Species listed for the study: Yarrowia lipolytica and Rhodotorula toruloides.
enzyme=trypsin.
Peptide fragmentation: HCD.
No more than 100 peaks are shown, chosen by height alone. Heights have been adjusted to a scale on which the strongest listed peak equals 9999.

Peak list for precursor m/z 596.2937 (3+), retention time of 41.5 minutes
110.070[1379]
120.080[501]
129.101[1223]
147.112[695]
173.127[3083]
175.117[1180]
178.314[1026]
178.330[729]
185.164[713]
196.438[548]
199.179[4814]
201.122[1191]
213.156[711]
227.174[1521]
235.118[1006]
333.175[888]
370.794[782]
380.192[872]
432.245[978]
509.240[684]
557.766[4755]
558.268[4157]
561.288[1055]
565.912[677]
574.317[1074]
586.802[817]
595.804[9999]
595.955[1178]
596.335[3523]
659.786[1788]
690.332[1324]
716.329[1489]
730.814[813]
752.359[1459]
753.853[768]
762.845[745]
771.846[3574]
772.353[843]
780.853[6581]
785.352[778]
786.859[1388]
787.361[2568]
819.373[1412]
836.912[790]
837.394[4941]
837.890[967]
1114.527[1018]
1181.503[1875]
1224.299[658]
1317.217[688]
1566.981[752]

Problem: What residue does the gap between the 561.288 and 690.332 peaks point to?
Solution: Here the gap is 129.044, a match for glutamate (E) with its residue mass of 129.043.

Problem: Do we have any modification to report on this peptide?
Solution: Yes, it carries deamidation on Q15.

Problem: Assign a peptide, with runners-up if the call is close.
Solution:
1. LLELHSSSTEEEVGQ(deam)K (confidence 0.95)

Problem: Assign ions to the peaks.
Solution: y1 at 147.112, y3 at 333.175, y4 at 432.245, y5 at 561.288, y6 at 690.332, y7 at 819.373, y11 at 1181.503, y12²⁺ at 659.786, y13²⁺ at 716.329, y14²⁺ at 780.853, y15²⁺ at 837.394, b2 at 227.174, y1-H2O at 129.101, y14-H2O²⁺ at 771.846, a2 at 199.179, int(ELH) at 380.192, imm H at 110.070, y14-H2O²⁺ isotope at 772.353, y15²⁺ isotope at 837.890

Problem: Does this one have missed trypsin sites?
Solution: No, none.

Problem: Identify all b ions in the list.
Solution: b2.

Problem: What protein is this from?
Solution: Small ribosomal subunit protein eS1 (RPS1, A0A0K3CND8, Rhodotorula toruloides), residues 247 to 262.

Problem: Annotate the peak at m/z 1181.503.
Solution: Identity of m/z 1181.503: y11 - the last 11 residues (SSSTEEEVGQK), charge 1+.